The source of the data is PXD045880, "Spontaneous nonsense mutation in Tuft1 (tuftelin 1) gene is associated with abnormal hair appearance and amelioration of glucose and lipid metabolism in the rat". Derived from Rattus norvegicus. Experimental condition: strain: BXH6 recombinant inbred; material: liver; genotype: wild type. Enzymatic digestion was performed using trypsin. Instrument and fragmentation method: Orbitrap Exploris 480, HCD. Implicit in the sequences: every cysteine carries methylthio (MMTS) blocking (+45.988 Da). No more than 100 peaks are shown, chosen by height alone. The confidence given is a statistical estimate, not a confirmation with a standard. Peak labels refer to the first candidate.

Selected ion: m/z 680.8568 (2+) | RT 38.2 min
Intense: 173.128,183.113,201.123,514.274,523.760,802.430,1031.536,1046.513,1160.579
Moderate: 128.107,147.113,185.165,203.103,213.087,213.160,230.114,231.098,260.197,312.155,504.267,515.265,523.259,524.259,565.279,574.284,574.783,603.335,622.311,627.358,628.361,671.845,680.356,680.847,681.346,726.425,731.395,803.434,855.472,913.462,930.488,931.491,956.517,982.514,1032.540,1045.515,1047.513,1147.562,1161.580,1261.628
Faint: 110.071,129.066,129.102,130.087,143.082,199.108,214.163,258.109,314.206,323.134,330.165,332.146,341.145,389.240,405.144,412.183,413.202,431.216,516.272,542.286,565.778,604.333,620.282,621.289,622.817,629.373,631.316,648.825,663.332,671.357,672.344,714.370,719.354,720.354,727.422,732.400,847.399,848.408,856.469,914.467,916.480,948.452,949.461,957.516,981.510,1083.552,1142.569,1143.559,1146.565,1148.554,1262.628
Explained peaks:
129.10 → y1-H2O
130.09 → y1-NH3
147.11 → y1
173.13 → a2
183.11 → b2-H2O
201.12 → b2
203.10 → internal TE-CO
213.09 → internal TE-H2O
230.11 → internal TQ
231.10 → internal TE
260.20 → y2
312.16 → b3-H2O
330.17 → b3
332.15 → internal TET
389.24 → y3
413.20 → b4-H2O
431.22 → b4
504.27 → y4
603.34 → y5
604.33 → y5 iso1
622.31 → y11-H2O++
622.82 → y11-H2O++ iso1
631.32 → y11++
671.85 → p-H2O++
672.34 → p-H2O++ iso1
680.85 → p++
681.35 → p++ iso1
714.37 → y6-NH3
731.40 → y6
732.40 → y6 iso1
802.43 → y7
803.43 → y7 iso1
913.46 → y8-NH3
914.47 → y8-NH3 iso1
930.49 → y8
931.49 → y8 iso1
1031.54 → y9
1032.54 → y9 iso1
1142.57 → y10-H2O
1160.58 → y10
1161.58 → y10 iso1
1261.63 → y11
1262.63 → y11 iso1
Sequence: VTETQAQVDELK
Chance of being right: 0.99
Calculated mass: 1359.6882 Da
Precursor error: +8.0 ppm
Bond coverage: 11 of 11
Precursor neutral mass: 1359.699 Da
Order not shown by the fragments: none
Probable co-eluting peptide: AGEM[+15.9949]TEVLPNQR (2+, m/z 680.82): b2 129.07, b3 258.11, b4 405.14, y4 514.27, y5 627.36, y6 726.43, y7 855.47, y8 956.52